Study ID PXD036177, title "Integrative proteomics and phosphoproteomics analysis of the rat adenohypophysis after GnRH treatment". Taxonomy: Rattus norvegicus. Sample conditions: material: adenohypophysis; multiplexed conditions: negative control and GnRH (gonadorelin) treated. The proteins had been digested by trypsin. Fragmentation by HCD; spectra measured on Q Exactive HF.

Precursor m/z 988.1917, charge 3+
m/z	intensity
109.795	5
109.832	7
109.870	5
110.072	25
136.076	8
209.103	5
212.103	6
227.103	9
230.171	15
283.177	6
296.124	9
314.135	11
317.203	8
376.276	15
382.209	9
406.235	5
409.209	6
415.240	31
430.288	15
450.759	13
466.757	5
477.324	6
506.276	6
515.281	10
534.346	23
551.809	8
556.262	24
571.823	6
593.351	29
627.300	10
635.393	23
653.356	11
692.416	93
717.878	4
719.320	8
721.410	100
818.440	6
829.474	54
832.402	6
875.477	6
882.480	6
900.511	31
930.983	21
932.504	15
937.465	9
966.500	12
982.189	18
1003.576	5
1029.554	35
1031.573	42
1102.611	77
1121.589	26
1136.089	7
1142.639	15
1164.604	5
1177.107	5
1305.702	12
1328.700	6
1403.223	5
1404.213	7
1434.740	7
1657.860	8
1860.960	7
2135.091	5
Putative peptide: (+229.16)-SLYQPGGVAPESLEYIEAHGTGTK(+229.16)
Est. probability: 99%
Monoisotopic mass: 2961.5489 Da
Intensity explained: 90%
Backbone bonds with an ion: 20 of 23
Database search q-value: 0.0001
Source protein: Fatty acid synthase (Fasn, P12785)
Position in protein: 275-298
Observed mass: 2961.553 Da
Interpreted peaks: 110.07 is imm. H, 136.08 is imm. Y, 209.10 is internal-AH, 212.10 is internal-PGG, 227.10 is internal-PE, 230.17 is whole tag, 296.12 is internal-PES-H2O, 314.14 is internal-PES, 317.20 is b1, 376.28 is y1, 382.21 is internal-PGGVA, 406.24 is y6-H2O²⁺, 415.24 is y6²⁺, 430.29 is b2, 450.76 is y7²⁺, 477.32 is y2, 506.28 is y8-H2O²⁺, 515.28 is y8²⁺, 534.35 is y3, 556.26 is internal-PESLE, 571.82 is y9²⁺, 593.35 is b3, 635.39 is y4, 653.36 is y10²⁺, 692.42 is y5, 717.88 is y11²⁺, 721.41 is b4, 829.47 is y6, 875.48 is b6, 900.51 is y7, 930.98 is y15²⁺, 932.50 is b7, 966.50 is y16²⁺, 982.19 is parent-H2O³⁺, 1003.58 is a8, 1029.55 is y8, 1031.57 is b8, 1102.61 is b9, 1121.59 is y20²⁺, 1136.09 is b19²⁺, 1142.64 is y9, 1177.11 is y21-NH3²⁺, 1305.70 is y10, 1328.70 is b11, 1434.74 is y11, 1657.86 is b14, 1860.96 is y15